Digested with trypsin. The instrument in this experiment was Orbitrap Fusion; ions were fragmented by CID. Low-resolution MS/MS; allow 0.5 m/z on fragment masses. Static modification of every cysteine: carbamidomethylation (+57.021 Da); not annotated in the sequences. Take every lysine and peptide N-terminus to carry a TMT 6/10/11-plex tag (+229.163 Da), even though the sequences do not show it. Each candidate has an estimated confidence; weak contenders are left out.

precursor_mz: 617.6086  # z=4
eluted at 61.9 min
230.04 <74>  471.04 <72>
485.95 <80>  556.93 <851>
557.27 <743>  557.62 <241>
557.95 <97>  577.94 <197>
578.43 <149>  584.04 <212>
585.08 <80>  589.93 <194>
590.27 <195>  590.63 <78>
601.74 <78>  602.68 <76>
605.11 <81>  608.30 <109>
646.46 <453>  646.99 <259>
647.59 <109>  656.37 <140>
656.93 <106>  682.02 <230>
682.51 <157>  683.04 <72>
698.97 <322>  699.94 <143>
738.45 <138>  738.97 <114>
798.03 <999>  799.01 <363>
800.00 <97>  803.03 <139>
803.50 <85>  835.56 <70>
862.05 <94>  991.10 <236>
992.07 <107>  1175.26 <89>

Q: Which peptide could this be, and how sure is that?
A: LAGLDYELAHKPGLVAGER
Chance of being right: 0.99
Also possible: none

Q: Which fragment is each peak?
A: 798.03 y8, 577.94 y9 2+, 646.46 y10 2+, 682.02 y11 2+, 738.45 y12 2+, 803.03 y13 2+, 590.27 y14 3+, 471.04 b3, 584.04 b4, 698.97 b5, 862.05 b6, 991.10 b7, 1175.26 b9, 656.37 b10 2+, 835.56 b11 2+, 556.93 b11 3+, 585.08 b4 13C, 699.94 b5 13C, 799.01 y8 13C, 992.07 b7 13C